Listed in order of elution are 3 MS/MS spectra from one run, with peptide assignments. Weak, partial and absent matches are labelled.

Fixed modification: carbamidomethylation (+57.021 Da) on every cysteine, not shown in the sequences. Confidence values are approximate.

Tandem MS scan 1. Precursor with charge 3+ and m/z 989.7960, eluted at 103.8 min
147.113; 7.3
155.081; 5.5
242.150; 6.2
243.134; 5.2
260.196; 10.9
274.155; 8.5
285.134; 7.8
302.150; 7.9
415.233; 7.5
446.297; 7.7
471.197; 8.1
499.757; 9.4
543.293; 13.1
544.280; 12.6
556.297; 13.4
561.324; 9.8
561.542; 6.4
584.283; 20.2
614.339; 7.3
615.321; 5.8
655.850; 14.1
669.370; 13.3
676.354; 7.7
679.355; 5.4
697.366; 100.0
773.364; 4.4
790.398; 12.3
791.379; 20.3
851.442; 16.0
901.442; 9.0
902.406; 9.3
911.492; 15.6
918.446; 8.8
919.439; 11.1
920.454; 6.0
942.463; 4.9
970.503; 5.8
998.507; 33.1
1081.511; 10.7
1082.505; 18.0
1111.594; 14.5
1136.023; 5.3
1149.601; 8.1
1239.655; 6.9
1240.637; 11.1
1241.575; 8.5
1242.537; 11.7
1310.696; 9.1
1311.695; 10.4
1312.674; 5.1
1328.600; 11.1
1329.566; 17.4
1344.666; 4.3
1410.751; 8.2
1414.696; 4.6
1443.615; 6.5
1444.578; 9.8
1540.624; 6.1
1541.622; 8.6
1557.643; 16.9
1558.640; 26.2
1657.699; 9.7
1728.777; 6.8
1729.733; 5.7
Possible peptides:
#1 HFADLLPGFLQAVNDSCYQN(+0.98)DDSVLK (confidence 0.75)
#2 HFADLLPGFLQAVNDSCYQ(+0.98)NDDSVLK (confidence 0.25)
The site of the modification is ambiguous.
Observed mass: 2966.366 Da
Marked peaks, assuming the first:
- 147.113: y(1)+
- 155.081: int PG
- 242.150: int LQ
- 260.196: y(2)+
- 285.134: b(2)+
- 302.150: int PGF
- 415.233: int LPGF
- 446.297: y(4)+
- 471.197: b(4)+
- 499.757: b(9)++
- 543.293: int PGFLQ
- 556.297: b(10)++
- 561.324: y(5)+
- 584.283: b(5)+
- 655.850: b(12)++
- 669.370: a(6)+
- 676.354: y(6)+
- 679.355: b(6)-H2O+
- 697.366: b(6)+
- 773.364: y(7)-H2O+
- 791.379: y(7)+
- 851.442: b(8)+
- 902.406: y(8)-NH3+
- 919.439: y(8)+
- 998.507: b(9)+
- 1082.505: y(9)+
- 1111.594: b(10)+
- 1136.023: y(20)++
- 1239.655: b(11)+
- 1242.537: y(10)+
- 1310.696: b(12)+
- 1311.695: b(12)+ M+1
- 1329.566: y(11)+
- 1444.578: y(12)+
- 1540.624: y(13)-H2O+
- 1541.622: y(13)-NH3+
- 1558.640: y(13)+
- 1657.699: y(14)+

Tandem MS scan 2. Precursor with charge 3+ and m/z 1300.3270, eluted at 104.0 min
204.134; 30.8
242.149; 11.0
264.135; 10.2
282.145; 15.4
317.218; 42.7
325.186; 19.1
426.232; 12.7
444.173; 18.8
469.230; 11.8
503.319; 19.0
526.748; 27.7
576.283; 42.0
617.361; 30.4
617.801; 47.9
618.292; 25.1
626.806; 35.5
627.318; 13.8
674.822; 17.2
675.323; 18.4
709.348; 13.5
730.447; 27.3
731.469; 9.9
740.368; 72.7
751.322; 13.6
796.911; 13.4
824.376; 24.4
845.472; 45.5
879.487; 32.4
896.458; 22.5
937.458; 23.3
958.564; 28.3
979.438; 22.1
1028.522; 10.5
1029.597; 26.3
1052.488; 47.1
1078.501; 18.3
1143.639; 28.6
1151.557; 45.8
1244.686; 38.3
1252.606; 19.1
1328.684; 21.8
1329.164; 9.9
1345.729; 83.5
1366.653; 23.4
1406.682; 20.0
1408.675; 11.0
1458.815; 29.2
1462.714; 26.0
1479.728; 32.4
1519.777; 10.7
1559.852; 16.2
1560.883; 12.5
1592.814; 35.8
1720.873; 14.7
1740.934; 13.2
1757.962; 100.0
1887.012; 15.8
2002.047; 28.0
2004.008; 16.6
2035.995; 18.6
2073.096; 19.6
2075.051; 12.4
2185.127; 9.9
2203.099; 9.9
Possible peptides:
#1 (+42.01)-M(+15.99)IQTPDADLDVTNIIQADEPTTLTTNALDLNSVLGK (confidence 0.90)
Modifications: acetylation on the N-terminus and oxidation on M1; Molecular formula: C166H276N42O63S; Theoretical neutral mass: 3897.9405 Da; Cleavages seen: 17 of 35; Observed mass: 3897.959 Da
Marked peaks:
- 204.134: y(2)+
- 242.149: int IQ
- 317.218: y(3)+
- 444.173: int QADE
- 503.319: y(5)+
- 617.361: y(6)+
- 730.447: y(7)+
- 845.472: y(8)+
- 879.487: y(17)++
- 958.564: y(9)+
- 1028.522: y(20)-NH3++
- 1029.597: y(10)+
- 1143.639: y(11)+
- 1244.686: y(12)+
- 1345.729: y(13)+
- 1458.815: y(14)+
- 1559.852: y(15)+
- 1740.934: y(17)-NH3+
- 1757.962: y(17)+
- 1887.012: y(18)+
- 2002.047: y(19)+
- 2073.096: y(20)+

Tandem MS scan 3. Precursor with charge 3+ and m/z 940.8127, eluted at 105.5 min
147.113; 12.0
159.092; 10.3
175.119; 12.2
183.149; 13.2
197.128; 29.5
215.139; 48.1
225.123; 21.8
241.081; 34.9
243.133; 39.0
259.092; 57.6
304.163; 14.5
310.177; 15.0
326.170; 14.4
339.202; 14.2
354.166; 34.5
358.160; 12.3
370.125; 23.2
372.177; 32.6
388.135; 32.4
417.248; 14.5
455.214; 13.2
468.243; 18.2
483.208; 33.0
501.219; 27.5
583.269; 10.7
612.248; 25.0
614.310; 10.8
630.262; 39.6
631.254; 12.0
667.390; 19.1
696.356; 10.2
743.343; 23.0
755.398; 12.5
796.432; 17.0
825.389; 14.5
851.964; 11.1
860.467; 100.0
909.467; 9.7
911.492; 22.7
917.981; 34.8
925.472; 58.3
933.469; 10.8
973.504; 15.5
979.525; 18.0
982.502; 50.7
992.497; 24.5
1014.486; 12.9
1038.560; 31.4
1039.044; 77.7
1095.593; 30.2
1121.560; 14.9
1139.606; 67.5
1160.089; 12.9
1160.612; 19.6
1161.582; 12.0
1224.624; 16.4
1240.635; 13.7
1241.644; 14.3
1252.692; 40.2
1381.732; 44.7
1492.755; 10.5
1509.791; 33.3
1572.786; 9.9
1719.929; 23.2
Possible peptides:
#1 ELEEEIIEDPIQELTIEEHLIER with an M+1 precursor (confidence 0.90)
Modifications: none; Molecular formula: C123H199N29O46; Theoretical neutral mass: 2818.4124 Da; Cleavages seen: 19 of 22; Observed mass: 2819.416 Da (M+1 peak)
Marked peaks:
- 175.119: y(1)+
- 215.139: a(2)+
- 225.123: b(2)-H2O+
- 241.081: int EE-H2O
- 243.133: b(2)+
- 259.092: int EE
- 304.163: y(2)+
- 326.170: int DPI
- 339.202: int PIQ
- 354.166: b(3)-H2O+
- 358.160: int IED
- 370.125: int EEE-H2O
- 372.177: b(3)+
- 388.135: int EEE
- 417.248: y(3)+
- 455.214: int IEDP
- 468.243: int PIQE
- 483.208: b(4)-H2O+
- 501.219: b(4)+
- 612.248: b(5)-H2O+
- 630.262: b(5)+
- 667.390: y(5)+
- 743.343: b(6)+
- 755.398: y(12)++
- 796.432: y(6)+
- 860.467: y(14)++
- 909.467: y(15)-NH3++
- 917.981: y(15)++
- 925.472: y(7)+
- 973.504: y(16)-H2O++
- 982.502: y(16)++
- 1038.560: y(8)+
- 1039.044: y(17)++
- 1095.593: y(18)++
- 1139.606: y(9)+
- 1224.624: y(20)++
- 1252.692: y(10)+
- 1381.732: y(11)+
- 1492.755: y(12)-NH3+
- 1509.791: y(12)+
- 1719.929: y(14)+

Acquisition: The sample was obtained from Homo sapiens. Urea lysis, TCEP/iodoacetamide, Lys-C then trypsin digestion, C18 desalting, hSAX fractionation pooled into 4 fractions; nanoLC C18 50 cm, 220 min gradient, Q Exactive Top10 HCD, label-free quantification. Sample conditions: strain: NB4; material: cells; medium: RPMI-1640; method: label-free nanoLC-MS/MS, Q Exactive, Top10 HCD. Enzyme: trypsin. These are HCD spectra.